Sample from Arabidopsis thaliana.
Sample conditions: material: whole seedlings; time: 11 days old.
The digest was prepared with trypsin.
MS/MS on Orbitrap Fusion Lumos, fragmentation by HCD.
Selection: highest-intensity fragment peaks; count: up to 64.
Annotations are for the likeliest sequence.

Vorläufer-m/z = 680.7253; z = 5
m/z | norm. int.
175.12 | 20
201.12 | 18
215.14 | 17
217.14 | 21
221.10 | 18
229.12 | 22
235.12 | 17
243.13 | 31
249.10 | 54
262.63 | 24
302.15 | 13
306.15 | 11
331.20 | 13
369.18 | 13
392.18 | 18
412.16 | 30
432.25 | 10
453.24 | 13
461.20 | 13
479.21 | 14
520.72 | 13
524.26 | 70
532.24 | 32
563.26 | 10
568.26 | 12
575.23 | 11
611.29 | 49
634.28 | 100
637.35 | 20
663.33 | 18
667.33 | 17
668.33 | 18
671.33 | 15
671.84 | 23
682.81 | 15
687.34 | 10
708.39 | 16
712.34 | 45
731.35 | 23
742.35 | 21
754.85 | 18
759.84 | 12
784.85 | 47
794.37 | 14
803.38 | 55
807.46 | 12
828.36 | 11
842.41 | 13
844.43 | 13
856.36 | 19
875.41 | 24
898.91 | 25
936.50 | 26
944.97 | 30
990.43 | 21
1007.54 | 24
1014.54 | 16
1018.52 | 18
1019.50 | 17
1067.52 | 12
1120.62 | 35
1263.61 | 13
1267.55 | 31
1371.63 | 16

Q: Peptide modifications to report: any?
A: Yes. To be listed: cyclisation to pyroglutamate on the N-terminus.

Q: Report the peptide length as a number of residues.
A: Residues: 30.

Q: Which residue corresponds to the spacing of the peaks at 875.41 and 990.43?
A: Difference 115.02, in line with aspartate (D) (residue mass 115.03).

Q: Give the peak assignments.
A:
175.12 → y1 +R
524.26 → y4 +PHD
262.63 → y4(2+)
611.29 → y5 +S
306.15 → y5(2+)
712.34 → y6 +T
875.41 → y7 +Y
990.43 → y8 +D
1371.63 → y12
754.85 → y13(2+) +H
803.38 → y14(2+) +P
944.97 → y17(2+) +GII
249.10 → b2 +[-17.0265]-QH
412.16 → b3 +Y
575.23 → b4 +Y
520.72 → b9(2+)
1267.55 → b11 +IN
634.28 → b11(2+)
682.81 → b12(2+) +P
784.85 → b14(2+) +FG
842.41 → b23(3+)
794.37 → y14-18(2+)
568.26 → b10-18(2+)
221.10 → a2
201.12 → int(SI)
229.12 → int(ID)
235.12 → int(HP)
302.15 → int(PFG)
392.18 → int(IDY)

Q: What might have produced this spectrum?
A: [-17.0265]-QHYYGSHPSINPFGIIPHGPNIDYTSPHDR - secure

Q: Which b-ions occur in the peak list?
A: b2, b3, b4, b9, b11, b12, b14 and b23.

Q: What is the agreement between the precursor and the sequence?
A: theoretical_mz=680.7244; error=+1.3 ppm.